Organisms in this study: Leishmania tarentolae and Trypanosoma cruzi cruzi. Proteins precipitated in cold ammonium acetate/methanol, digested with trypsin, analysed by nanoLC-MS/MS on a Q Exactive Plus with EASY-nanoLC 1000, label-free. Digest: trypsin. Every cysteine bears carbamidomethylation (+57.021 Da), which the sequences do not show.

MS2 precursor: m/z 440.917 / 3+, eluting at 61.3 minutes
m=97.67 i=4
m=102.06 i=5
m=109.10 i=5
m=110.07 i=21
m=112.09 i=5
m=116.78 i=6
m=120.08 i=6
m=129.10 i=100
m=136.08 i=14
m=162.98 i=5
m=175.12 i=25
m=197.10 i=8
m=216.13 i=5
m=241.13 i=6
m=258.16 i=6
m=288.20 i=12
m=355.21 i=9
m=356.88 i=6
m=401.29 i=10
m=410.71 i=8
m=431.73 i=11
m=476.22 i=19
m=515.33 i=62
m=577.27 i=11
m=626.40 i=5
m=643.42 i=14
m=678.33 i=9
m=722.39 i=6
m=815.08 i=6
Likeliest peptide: GRFDTTKNILR
How sure: confident
Modifications: none; Molecular formula: C57H97N19O17; Intensity explained: 45%; Bond coverage: 7 of 10; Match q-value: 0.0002; Organism: Leishmania tarentolae
Fragment matches:
112.09,immonium R-NH3
120.08,immonium F
175.12,y1
197.10,b2-NH3
288.20,y2
401.29,y3
476.22,b4
515.33,y4
577.27,b5
626.40,y5-NH3
643.42,y5
678.33,b6